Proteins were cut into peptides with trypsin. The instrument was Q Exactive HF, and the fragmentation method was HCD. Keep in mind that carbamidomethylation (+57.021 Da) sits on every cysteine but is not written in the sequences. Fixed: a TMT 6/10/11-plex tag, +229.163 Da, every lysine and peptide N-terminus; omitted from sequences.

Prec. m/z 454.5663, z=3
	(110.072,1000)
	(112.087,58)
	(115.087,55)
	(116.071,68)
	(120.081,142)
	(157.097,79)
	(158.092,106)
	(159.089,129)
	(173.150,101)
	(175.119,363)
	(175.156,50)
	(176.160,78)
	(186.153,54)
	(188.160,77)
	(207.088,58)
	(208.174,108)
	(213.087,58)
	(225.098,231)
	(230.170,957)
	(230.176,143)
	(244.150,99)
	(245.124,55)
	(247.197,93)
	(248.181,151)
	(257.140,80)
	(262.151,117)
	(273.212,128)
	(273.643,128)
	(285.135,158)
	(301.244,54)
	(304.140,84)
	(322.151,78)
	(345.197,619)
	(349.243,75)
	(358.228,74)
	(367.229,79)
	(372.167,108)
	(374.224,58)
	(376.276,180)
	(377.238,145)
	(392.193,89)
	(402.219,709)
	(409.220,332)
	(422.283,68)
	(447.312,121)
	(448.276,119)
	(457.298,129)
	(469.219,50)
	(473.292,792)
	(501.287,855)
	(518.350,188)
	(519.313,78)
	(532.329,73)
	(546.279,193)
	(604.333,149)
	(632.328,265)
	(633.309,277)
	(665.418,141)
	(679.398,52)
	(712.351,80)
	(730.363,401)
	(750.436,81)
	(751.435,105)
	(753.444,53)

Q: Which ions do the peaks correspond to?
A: 175.119 is y1 | 262.151 is y2 | 409.220 is y3 | 546.279 is y4 | 273.643 is y4++ | 633.309 is y5 | 730.363 is y6 | 345.197 is b1 | 402.219 is b2 | 501.287 is b3 | 632.328 is b4 | 158.092 is y1-NH3 | 245.124 is y2-NH3 | 392.193 is y3-NH3 | 712.351 is b5-NH3 | 374.224 is a2 | 473.292 is a3 | 604.333 is a4 | 157.097 is int(GV) | 207.088 is int(SH-H2O) | 225.098 is int(SH) | 257.140 is int(HF-CO) | 285.135 is int(HF) | 304.140 is int(PSH-H2O) | 322.151 is int(PSH) | 372.167 is int(SHF) | 469.219 is int(PSHF) | 110.072 is Imm-H | 112.087 is Imm-R-NH3 | 120.081 is Imm-F | 230.170 is cleaved tag

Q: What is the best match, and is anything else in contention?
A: N[Deamidated]GVMPSHFSR 99%

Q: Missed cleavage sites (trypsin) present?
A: None present.